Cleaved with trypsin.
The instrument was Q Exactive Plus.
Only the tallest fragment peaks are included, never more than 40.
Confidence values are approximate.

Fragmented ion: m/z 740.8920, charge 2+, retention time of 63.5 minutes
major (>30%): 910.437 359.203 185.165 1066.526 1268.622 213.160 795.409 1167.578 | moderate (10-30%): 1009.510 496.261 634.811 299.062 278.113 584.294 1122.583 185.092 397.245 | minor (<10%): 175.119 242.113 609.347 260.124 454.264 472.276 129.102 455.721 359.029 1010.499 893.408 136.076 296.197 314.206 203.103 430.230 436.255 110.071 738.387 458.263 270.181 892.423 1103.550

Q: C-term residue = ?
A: R = arginine.

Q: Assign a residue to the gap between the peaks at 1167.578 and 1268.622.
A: Observed difference: 101.044. Matching residue: threonine (T). Residue mass: 101.048.

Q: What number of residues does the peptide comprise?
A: 14 residues.

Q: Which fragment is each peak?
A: y1 +R (175.119) | y3 +PS (359.203) | y4 +H (496.261) | y5 +L (609.347) | y6 +E (738.387) | y7 +G (795.409) | y8 +N[Deamidated] (910.437) | y8 2+ (455.721) | y9 +V (1009.510) | y10 +G (1066.526) | y11 +T (1167.578) | y11 2+ (584.294) | y12 +T (1268.622) | y12 2+ (634.811) | b2 +VL (213.160) | b3 +T (314.206) | b5 +TG (472.276) | b11 (1122.583) | y8-H2O (892.423) | y8-NH3 (893.408) | b3-H2O (296.197) | b4-H2O (397.245) | b5-H2O (454.264) | a2 (185.165) | int PS (185.092) | int TT (203.103) | int TTG-H2O (242.113) | int TTG (260.124) | immonium H (110.071)

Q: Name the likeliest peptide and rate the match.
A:
#1 VLTTGVN[Deamidated]GELHPSR	very high, 99%

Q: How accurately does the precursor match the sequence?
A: Taking 740.8914 as the calculated m/z, the error equals +0.9 ppm.